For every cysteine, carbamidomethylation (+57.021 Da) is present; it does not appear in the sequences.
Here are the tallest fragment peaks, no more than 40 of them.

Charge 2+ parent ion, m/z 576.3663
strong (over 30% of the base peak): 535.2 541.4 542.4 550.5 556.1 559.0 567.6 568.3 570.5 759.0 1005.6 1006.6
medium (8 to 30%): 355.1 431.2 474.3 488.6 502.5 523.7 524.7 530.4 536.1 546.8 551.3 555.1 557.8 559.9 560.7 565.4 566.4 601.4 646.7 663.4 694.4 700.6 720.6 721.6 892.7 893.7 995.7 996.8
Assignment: RPVVVAVGGGLK (0.99)
Modified residues: none; Error: -0.5 ppm; Share of listed intensity explained: 29%; Bonds covered: 7 of 11; Residues whose order the peaks leave open: P2-V4
Identified fragments:
m/z 431.2: y5
m/z 530.4: y6
m/z 567.6: p-18^2
m/z 568.3: p-17^2
m/z 601.4: y7
m/z 700.6: y8
m/z 721.6: b7
m/z 892.7: b10
m/z 995.7: y11
m/z 996.8: y11+i
m/z 1005.6: b11

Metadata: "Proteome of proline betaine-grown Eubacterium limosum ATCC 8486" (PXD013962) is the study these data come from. The sample was obtained from Eubacterium limosum. Sample conditions: strain: ATCC 8486; material: cells; medium: defined medium with 50 mM proline betaine; treatment: growth substrate proline betaine. Digestion of the proteins employed trypsin. The data come from Orbitrap Fusion. Expect fragment mass errors of up to 0.5 m/z.